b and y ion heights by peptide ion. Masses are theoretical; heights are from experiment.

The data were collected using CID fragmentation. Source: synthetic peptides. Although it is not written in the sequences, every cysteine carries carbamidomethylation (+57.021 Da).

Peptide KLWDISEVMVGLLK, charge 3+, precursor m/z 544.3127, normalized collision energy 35
(242.186 5) = b2
(260.197 9) = y2
(265.189 2) = y5^2
(328.692 2) = b5^2
(330.709 20) = y6^2
(372.208 8) = b6^2
(373.281 14) = y3
(380.243 25) = y7^2
(428.266 11) = b3
(430.302 60) = y4
(436.729 9) = b7^2
(444.765 14) = y8^2
(486.263 75) = b8^2
(488.281 27) = y9^2
(529.371 78) = y5
(551.784 11) = b9^2
(601.318 55) = b10^2
(602.336 7) = y11^2
(629.829 12) = b11^2
(656.377 32) = b5
(660.411 100) = y6
(686.371 29) = b12^2
(695.376 5) = y12^2
(742.913 25) = b13^2
(743.409 28) = b6
(751.918 5) = y13^2
(759.480 44) = y7
(872.451 54) = b7
(888.522 9) = y8
(971.520 26) = b8
(975.554 6) = y9
(1102.560 6) = b9

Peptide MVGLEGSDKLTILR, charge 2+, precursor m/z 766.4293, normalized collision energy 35
(231.116 3) = b2
(288.138 14) = b3
(401.222 8) = b4
(429.774 2) = y7^2
(459.223 1) = b9^2
(473.290 3) = y8^2
(502.335 24) = y4
(530.264 9) = b5
(566.289 9) = b11^2
(587.286 3) = b6
(615.419 16) = y5
(622.864 19) = y11^2
(651.375 100) = y12^2
(674.318 3) = b7
(679.373 3) = b13^2
(700.909 27) = y13^2
(743.514 38) = y6
(789.345 6) = b8
(858.541 12) = y7
(917.440 4) = b9
(945.573 12) = y8
(1002.594 74) = y9
(1030.524 10) = b10
(1131.571 49) = b11
(1244.656 6) = b12
(1301.742 18) = y12
(1357.740 6) = b13
(1400.811 2) = y13

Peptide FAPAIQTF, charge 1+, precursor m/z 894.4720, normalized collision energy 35
(387.203 3) = b4
(395.193 4) = y3
(500.287 17) = b5
(508.277 2) = y4
(628.345 17) = b6
(676.366 100) = y6
(729.393 29) = b7
(747.404 2) = y7